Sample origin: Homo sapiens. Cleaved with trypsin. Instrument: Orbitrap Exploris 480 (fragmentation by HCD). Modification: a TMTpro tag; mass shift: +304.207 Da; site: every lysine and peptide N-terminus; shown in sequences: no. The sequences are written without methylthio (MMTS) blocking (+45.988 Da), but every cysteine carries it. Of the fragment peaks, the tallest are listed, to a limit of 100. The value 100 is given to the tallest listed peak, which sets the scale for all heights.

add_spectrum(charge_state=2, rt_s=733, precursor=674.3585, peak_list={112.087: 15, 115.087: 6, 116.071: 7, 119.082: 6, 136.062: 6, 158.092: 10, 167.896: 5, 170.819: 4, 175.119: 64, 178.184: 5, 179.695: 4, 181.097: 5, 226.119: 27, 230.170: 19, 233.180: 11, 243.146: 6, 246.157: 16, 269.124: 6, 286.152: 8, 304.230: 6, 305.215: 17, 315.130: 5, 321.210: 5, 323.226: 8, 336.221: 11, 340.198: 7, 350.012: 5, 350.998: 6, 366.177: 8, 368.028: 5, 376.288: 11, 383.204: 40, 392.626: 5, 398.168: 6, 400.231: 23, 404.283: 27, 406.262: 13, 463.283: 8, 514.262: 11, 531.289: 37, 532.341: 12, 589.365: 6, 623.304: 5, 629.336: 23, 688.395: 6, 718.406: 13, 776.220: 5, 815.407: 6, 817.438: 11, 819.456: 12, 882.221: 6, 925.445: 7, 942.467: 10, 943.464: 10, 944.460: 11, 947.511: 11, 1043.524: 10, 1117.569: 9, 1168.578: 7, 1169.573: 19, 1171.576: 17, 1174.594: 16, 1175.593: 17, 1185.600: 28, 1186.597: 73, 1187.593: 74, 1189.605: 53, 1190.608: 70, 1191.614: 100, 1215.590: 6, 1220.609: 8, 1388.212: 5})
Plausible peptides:
#1 TGPQEPTSAR [99%]
Elemental formula: C50[13C]7H95N15[15N]2O20
Monoisotopic mass: 1346.7115 Da
Intensity explained: 22%
Cleavages seen: 6 of 9
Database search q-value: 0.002
From protein: Alpha-taxilin (TXLNA, P40222)
Protein positions: 536-545
Protein's organism: Homo sapiens
Specificity: one end was not made by the enzyme
Order not fixed by the main ion series: P3-Q4, P6-S8
Labelled peaks:
112.087 imm. R-NH3
158.092 y1-NH3
175.119 y1
246.157 y2
305.215 intact tag
406.262 b1
463.283 b2
514.262 y5-NH3
531.289 y5
532.341 a3
688.395 b4
817.438 b5
925.445 y9-NH3
942.467 y9
943.464 y9 isotope
944.460 y9 2nd isotope